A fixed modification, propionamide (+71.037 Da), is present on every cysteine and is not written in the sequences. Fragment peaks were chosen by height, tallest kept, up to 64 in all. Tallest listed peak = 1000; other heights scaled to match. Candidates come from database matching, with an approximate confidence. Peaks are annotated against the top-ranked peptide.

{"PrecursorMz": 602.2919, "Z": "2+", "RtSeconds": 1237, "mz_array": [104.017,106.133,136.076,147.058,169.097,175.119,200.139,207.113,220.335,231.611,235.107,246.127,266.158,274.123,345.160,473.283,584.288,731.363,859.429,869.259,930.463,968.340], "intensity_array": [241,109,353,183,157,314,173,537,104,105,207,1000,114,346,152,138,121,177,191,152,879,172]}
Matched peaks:
175.119: y1 +R
473.283: y4 +QGL
731.363: y6 +EE
859.429: y7 +Q
930.463: y8 +A
274.123: b2 +CV
345.160: b3 +A
147.058: a1
246.127: a2
Possible identities:
  CVAQEEQGLR | firm, 99%
Molecular formula: C48H82N16O18S; Explained intensity: 57%; Bonds covered: 5 of 9; Source protein: Phosphoribosylformylglycinamidine synthase (PFAS, F1N4K1); Location: 1056-1065; Organism: Bos taurus; Neutral mass: 1202.569 Da; Residues whose order the peaks leave open: C1-V2, Q7-L9

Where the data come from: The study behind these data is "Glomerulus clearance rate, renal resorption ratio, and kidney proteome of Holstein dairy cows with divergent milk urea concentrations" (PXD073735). Organism(s): Bos taurus. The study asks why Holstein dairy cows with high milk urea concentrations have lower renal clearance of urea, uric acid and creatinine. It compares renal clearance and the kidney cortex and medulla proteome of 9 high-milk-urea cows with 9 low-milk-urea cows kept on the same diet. Conditions of this sample: strain: German Holstein; material: kidney cortex and medulla; medium: total mixed ration, 15% crude protein. For digestion, trypsin was used. Spectrometer: Q Exactive HF.